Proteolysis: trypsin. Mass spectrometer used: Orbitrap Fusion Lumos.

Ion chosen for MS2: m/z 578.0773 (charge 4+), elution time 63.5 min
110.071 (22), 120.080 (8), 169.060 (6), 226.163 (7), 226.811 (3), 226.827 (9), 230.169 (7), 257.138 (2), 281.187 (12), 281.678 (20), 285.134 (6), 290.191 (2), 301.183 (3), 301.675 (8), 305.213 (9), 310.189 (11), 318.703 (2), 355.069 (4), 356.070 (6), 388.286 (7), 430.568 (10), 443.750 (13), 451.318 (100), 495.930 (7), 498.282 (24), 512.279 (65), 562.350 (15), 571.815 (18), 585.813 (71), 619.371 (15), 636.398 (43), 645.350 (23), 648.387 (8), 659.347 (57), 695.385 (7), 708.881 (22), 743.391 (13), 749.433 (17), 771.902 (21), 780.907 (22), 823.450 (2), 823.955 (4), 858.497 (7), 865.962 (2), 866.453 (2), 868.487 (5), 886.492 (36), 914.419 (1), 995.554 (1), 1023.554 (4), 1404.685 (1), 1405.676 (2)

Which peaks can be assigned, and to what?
{"451.318": "y_1", "226.163": "y_1^2+", "290.191": "y_2^2+", "636.398": "y_3", "318.703": "y_3^2+", "648.387": "b_3", "749.433": "b_4", "886.492": "b_5", "443.750": "b_5^2+", "1023.554": "b_6", "512.279": "b_6^2+", "585.813": "b_7^2+", "659.347": "b_8^2+", "708.881": "b_9^2+", "780.907": "b_11^2+", "865.962": "b_13^2+", "562.350": "y_2-17", "281.678": "y_2-17^2+", "619.371": "y_3-17", "310.189": "y_3-17^2+", "868.487": "b_5-18", "743.391": "b_10-18^2+", "771.902": "b_11-18^2+", "858.497": "a_5", "995.554": "a_6", "257.138": "internal HF-28", "285.134": "internal HF", "110.071": "imm H", "120.080": "imm F", "305.213": "tag ion"}

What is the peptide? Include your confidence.
[TMTpro]-ETITHHFFVSGIGQK[TMTpro]
Assignment confidence: very high

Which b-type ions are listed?
b3, b4, b5, b6, b7, b8, b9, b11 and b13.

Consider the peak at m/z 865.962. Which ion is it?
At m/z 865.962 the ion is b_13^2+, which denotes the first 13 residues (ETITHHFFVSGIG), charge 2+.

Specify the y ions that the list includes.
y1, y2 and y3.

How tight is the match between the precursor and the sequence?
By calculation the m/z is 578.0779, which means an error of -1.0 ppm.